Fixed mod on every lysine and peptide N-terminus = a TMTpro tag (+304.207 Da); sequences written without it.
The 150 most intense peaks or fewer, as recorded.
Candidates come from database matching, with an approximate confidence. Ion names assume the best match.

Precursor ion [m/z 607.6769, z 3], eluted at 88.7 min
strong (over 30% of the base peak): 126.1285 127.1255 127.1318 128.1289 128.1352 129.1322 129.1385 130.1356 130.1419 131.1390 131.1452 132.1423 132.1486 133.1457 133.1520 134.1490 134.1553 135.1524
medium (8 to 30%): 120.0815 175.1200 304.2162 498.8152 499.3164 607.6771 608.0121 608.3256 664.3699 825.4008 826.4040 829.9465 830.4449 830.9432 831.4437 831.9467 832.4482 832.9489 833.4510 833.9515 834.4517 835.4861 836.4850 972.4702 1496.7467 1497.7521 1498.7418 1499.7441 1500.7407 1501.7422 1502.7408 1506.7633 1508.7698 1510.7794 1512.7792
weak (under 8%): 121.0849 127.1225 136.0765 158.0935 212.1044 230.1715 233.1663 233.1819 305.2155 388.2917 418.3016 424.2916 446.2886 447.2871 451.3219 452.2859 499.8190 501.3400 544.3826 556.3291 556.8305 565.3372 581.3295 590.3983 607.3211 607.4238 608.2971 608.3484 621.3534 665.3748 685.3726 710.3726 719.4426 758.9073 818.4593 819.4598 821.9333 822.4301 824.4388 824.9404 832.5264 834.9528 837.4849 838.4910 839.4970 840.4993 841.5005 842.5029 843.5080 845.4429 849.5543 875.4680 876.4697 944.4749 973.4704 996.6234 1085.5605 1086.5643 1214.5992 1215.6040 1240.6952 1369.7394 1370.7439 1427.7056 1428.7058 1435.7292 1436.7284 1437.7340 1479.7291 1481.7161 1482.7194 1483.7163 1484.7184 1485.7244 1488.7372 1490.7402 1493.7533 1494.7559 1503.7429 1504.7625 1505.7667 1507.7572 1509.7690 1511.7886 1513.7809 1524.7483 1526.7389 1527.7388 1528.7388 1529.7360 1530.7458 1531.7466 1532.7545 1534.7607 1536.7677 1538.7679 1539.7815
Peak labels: y1 175.1200; y2^2+ 304.2162; y4 849.5543; y5 996.6234; y5^2+ 498.8152; y6^2+ 556.3291; y7 1240.6952; y8 1369.7394; y8^2+ 685.3726; b1 452.2859; b2 581.3295; b3 710.3726; b4 825.4008; b5 972.4702; b6 1085.5605; b7 1214.5992; y1-NH3 158.0935; y2-NH3 590.3983; y3-NH3 719.4426; y4-NH3 832.5264; a1 424.2916; a5 944.4749; p^3+ 607.6771; immonium F 120.0815; tag ion 305.2155; tag reporter 126.1285; tag reporter 127.1225; tag reporter 127.1255; tag reporter 127.1318; tag reporter 128.1289; tag reporter 128.1352; tag reporter 129.1322; tag reporter 129.1385; tag reporter 130.1356; tag reporter 130.1419; tag reporter 131.1390; tag reporter 131.1452; tag reporter 132.1423; tag reporter 132.1486; tag reporter 133.1457; tag reporter 133.1520; tag reporter 134.1490; tag reporter 134.1553; tag reporter 135.1524; immonium F iso1 121.0849; y5^2+ iso1 499.3164; y5^2+ iso2 499.8190; y6^2+ iso1 556.8305; p^3+ iso1 608.0121; p^3+ iso2 608.3484; b4 iso1 826.4040; b5 iso1 973.4704; b6 iso1 1086.5643; b7 iso1 1215.6040; y8 iso1 1370.7439
What it could be:
1. FEEDFIEKR (prob. 99%)
Monoisotopic mass: 1819.9965 Da
Precursor error: +6.8 ppm
Share of listed intensity explained: 69%
Cleavages seen: 8 of 8
From protein: Sorting nexin-33 (Snx33, Q4VAA7)
Precursor neutral mass: 1820.009 Da
Order not shown by the fragments: none

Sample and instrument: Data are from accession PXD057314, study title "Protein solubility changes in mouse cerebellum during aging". The sample analysed here came from Mus musculus. Enzyme: trypsin. Instrument: Orbitrap Exploris 480, HCD.